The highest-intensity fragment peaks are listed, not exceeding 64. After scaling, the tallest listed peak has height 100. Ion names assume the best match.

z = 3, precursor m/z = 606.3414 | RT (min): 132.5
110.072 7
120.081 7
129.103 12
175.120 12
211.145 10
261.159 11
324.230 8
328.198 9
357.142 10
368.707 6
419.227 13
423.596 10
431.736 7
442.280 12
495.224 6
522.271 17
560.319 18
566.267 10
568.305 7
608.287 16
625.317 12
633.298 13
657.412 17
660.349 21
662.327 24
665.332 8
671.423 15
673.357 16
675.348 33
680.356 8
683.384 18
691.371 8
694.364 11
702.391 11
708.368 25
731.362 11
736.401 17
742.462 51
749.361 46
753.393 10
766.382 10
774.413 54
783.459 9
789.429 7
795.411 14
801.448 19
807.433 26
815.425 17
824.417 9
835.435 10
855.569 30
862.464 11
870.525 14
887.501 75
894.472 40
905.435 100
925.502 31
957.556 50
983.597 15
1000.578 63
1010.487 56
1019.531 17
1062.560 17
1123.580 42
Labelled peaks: 175.12 (y1 +R) | 568.31 (y5) | 824.42 (y7 +QQ) | 1010.49 (y9 +DA) | 1123.58 (y10 +I) | 660.35 (y12^2 +PV) | 708.37 (y13-NH3^2) | 110.07 (H immonium)
Proposed peptide: TALVLPVIDAQQAHANR (confidence 0.90)
Modifications: none; Formula: C79H133N25O24; Monoisotopic mass: 1815.9955 Da; Mass error: +3.8 ppm; Share of listed intensity explained: 14%; Bonds covered: 6 of 16; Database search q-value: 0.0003; Protein's organism: Toxoplasma gondii; Residues whose order the peaks leave open: T1-L5, P6-V7, D9-A10, A13-N16

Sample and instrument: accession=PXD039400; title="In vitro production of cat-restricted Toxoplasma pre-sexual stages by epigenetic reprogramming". Species in the dataset: Homo sapiens and Toxoplasma gondii RH. The sample: strain: RH AP2XII-1 mAID / AP2XI-2 mAID; material: infected human foreskin fibroblast cells; genotype: AP2XII-1 and AP2XI-2 conditional double knockdown (auxin-inducible degron); treatment: indole-3-acetic acid (AP2 depletion); time: 48 h; medium: DMEM with 10% fetal bovine serum. Digestion enzyme: trypsin. The peptides were measured on Q Exactive HF.